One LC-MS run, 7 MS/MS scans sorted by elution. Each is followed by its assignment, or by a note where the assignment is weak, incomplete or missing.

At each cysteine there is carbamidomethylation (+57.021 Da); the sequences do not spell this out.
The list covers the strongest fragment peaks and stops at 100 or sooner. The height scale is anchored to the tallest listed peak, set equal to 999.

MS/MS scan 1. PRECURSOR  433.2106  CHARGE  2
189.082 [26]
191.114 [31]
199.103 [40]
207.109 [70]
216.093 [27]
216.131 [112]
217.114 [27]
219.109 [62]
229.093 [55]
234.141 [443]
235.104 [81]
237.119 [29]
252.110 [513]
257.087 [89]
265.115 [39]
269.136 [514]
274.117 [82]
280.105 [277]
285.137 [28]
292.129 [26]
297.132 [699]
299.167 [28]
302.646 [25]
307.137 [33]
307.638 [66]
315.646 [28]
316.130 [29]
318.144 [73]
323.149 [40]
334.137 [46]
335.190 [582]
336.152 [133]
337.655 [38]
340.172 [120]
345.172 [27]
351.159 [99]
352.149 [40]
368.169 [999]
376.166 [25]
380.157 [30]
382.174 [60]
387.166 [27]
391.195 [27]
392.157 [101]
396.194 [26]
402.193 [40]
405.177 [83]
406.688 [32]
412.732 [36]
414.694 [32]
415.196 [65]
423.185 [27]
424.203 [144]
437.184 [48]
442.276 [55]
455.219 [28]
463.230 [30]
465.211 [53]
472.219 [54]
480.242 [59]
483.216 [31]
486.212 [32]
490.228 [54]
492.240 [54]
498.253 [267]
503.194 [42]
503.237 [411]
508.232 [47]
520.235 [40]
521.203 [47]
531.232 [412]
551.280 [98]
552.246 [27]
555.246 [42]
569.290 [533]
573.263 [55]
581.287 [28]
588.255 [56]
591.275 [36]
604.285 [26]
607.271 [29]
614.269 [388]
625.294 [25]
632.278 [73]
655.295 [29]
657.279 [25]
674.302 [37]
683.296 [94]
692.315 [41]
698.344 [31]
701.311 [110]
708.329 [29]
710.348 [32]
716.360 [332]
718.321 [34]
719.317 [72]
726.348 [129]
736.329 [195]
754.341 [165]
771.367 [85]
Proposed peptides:
1) SVASEASSK 0.40
Interpreted peaks: y2 (234.141); y5-H2O (503.237); b7-H2O (614.269); prec-H2O^2 (424.203); y2-H2O (216.131); b8-H2O (701.311); b7 (632.278); b8 (719.317); y2-NH3 (217.114); b4 (345.172); a7 (604.285)

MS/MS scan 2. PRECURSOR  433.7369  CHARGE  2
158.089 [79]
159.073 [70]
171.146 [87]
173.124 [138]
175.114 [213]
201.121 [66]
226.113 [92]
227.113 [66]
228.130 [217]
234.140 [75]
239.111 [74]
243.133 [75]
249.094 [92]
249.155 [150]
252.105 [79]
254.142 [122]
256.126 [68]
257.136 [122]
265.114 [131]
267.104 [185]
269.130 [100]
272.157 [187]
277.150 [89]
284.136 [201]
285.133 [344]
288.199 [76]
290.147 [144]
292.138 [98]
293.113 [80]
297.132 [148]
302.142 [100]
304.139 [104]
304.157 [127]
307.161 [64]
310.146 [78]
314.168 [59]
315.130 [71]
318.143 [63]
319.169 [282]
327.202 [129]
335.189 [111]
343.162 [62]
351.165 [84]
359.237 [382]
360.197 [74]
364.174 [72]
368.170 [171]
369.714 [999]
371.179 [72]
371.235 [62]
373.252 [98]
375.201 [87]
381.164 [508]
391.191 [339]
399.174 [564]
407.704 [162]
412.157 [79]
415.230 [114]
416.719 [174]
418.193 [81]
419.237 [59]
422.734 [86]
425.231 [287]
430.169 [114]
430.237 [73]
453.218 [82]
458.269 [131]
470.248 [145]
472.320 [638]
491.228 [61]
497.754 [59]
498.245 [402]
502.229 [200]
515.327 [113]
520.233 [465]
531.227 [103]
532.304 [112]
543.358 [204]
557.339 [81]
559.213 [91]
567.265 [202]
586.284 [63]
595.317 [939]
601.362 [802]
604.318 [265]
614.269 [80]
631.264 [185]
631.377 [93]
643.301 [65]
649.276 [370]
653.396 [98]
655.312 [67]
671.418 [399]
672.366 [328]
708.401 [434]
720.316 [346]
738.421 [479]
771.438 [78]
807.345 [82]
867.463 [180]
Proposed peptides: none found

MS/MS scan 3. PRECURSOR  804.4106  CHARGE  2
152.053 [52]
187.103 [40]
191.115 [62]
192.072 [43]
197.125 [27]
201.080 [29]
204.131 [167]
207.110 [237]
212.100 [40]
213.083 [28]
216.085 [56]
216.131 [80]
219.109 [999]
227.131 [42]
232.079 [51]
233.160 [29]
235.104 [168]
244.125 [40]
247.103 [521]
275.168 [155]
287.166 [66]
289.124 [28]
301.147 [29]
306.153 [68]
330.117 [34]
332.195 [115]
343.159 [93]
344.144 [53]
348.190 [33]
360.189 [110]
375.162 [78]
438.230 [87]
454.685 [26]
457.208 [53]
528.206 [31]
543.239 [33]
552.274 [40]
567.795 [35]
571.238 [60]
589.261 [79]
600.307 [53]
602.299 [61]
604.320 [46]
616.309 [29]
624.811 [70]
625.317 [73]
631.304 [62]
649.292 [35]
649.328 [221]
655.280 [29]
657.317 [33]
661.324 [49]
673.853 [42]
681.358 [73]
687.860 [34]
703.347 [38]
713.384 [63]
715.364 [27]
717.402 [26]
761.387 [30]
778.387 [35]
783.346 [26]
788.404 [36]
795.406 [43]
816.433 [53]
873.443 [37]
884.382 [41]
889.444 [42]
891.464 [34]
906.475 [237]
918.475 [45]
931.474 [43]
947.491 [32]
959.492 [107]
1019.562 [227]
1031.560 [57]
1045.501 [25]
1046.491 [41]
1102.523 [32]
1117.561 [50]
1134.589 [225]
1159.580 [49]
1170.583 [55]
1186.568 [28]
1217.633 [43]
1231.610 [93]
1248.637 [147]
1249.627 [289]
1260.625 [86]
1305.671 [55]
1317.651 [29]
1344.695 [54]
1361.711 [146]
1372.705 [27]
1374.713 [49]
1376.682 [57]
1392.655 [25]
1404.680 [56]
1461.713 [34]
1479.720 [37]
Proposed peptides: no reliable match

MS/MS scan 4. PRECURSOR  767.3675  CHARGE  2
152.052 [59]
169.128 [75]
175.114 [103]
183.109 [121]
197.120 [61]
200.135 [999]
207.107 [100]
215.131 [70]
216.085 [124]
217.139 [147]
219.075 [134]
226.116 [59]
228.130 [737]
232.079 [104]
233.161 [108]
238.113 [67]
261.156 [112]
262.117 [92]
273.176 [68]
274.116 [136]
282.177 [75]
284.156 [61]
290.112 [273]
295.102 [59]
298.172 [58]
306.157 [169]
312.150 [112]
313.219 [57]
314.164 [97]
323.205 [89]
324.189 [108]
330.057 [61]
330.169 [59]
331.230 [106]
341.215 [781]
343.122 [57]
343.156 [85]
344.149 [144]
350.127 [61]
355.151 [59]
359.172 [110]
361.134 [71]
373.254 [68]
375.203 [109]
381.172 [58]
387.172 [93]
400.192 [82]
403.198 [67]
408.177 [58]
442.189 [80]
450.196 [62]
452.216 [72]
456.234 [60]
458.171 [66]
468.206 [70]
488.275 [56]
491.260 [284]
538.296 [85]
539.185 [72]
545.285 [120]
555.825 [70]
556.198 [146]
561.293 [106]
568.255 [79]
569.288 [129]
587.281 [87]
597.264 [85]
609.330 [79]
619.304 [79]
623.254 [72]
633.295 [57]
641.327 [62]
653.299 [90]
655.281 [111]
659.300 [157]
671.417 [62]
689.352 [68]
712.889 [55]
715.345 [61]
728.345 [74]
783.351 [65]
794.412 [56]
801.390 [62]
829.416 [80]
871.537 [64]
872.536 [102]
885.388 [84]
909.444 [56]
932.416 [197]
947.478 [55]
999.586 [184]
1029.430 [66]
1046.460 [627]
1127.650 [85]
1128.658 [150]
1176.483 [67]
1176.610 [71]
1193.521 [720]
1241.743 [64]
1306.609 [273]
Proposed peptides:
1) NLLFND[Dehydrated]NTECLAK 0.55
2) NLLFNDNT[Dehydrated]ECLAK 0.25
3) NLLFNDNTE[Dehydrated]CLAK 0.05
These differ only in where the modification sits.
Interpreted peaks (first sequence): a2 (200.135); b3 (341.215); b2 (228.130); y10 (1193.521); y9 (1046.460); y4 (491.260); y11 (1306.609); y8 (932.416); int(LF) (261.156); int(LFN) (375.203); b3-NH3 (324.189); y3 (331.230); int(FN) (262.117); b3-H2O (323.205); y10^2 (597.264); y10-NH3 (1176.483); y9-NH3 (1029.430); a3 (313.219)

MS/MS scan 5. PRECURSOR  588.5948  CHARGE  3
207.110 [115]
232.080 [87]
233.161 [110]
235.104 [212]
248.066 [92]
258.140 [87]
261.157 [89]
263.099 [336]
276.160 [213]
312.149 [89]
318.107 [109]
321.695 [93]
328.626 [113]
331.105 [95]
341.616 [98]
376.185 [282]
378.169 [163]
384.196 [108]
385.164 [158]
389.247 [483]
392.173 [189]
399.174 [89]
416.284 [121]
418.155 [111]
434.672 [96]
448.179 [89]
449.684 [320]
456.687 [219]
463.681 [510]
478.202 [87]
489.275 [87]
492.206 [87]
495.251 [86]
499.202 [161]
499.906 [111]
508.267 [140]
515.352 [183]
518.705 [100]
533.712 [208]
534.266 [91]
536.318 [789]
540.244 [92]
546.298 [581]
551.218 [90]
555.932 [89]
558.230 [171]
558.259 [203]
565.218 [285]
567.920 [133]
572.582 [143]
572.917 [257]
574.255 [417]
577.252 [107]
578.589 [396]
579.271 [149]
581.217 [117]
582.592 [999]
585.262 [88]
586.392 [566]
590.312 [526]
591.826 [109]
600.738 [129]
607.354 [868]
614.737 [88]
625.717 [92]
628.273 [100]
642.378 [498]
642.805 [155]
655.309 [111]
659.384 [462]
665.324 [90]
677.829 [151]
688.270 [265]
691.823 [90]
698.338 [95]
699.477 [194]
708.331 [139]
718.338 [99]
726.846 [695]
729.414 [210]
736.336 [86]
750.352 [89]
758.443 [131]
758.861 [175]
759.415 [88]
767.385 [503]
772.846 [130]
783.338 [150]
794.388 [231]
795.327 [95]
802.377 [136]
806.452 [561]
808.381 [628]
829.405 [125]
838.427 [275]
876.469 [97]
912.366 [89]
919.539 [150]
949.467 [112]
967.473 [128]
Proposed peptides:
1) CSTSPLLEACAFLTR + a calcium ion in place of two protons (+37.947 Da) (site open) 0.90
Interpreted peaks: prec-H2O^3 (582.592); y5 (607.354); y4 (536.318); y6 (767.385); y3 (389.247); y7 (838.427); y13^2 (758.861); y12^2 (708.331); y14^2 (802.377); y6^2 (384.196); b6-H2O (628.273); b3-H2O (331.105); b2 (248.066); y6-NH3 (750.352)

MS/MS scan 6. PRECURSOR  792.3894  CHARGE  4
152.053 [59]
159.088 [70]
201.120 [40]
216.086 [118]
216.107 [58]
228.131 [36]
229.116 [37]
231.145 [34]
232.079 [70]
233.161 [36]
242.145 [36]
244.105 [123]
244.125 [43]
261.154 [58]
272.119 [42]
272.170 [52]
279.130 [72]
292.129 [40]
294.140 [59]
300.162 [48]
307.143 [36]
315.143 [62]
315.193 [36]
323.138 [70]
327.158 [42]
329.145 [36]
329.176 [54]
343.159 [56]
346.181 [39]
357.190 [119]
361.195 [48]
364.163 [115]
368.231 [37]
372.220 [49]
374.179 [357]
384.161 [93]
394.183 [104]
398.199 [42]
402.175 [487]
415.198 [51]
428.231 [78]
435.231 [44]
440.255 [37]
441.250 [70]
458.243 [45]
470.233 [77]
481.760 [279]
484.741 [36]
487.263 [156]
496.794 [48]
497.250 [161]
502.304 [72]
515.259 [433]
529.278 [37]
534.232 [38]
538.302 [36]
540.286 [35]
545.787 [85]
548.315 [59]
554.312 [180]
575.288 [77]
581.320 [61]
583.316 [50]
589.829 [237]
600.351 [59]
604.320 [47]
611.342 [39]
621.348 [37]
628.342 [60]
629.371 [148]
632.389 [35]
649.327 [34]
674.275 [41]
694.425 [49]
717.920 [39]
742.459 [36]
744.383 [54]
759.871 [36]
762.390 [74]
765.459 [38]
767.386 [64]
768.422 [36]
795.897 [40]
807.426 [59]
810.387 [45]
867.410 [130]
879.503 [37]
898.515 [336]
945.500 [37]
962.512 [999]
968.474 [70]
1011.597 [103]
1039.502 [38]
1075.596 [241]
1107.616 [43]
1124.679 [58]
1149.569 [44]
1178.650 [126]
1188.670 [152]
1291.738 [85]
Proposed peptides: none found

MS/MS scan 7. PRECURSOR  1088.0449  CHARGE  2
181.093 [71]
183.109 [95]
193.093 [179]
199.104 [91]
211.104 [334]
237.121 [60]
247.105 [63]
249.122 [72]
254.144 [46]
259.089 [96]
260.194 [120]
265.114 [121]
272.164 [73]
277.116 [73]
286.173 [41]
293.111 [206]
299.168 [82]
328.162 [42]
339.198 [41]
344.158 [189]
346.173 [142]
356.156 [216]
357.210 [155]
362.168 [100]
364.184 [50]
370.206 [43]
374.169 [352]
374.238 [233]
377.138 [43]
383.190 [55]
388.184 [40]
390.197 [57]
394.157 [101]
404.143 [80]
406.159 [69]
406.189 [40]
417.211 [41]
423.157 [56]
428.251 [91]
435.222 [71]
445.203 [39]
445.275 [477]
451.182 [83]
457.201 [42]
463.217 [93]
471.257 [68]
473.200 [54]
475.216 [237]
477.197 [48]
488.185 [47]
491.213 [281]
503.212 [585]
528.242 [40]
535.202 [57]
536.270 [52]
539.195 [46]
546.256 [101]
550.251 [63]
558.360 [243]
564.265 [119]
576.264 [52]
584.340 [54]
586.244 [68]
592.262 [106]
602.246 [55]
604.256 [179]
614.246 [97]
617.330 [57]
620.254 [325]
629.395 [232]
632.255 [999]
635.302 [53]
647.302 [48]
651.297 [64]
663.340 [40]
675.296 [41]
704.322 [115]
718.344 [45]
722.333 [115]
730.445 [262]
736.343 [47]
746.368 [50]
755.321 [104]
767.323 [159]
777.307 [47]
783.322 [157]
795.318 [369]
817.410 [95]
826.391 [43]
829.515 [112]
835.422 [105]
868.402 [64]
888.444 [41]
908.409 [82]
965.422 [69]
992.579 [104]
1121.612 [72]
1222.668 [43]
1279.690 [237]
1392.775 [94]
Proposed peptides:
1) PTYEEYLGTEYVTAIANLK 0.99
Modifications: none | Molecular formula: C100H151N21O33 | Theoretical neutral mass: 2174.0783 Da | Cleavages seen: 15 of 18
Interpreted peaks: y4 (445.275); b5 (620.254); b4 (491.213); y7 (730.445); y5 (558.360); y12 (1279.690); y3 (374.238); y6 (629.395); b3-H2O (344.158); b6 (783.322); y3-NH3 (357.210); int(YVT-H2O) (346.173); y2 (260.194); y8 (829.515); a5 (592.262); a6 (755.321); y9 (992.579); int(TYE) (394.157); b3 (362.168); y13 (1392.775); a4 (463.217); y4-NH3 (428.251); int(GTEY) (451.182); int(IAN) (299.168); y10 (1121.612); int(YLGT) (435.222); b5-H2O (602.246); b4-H2O (473.200); int(YVT) (364.184); y11 (1222.668); int(AIAN) (370.206); int(TAI) (286.173)

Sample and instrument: Enzymatic digestion was performed using trypsin. MS instrument: impact II.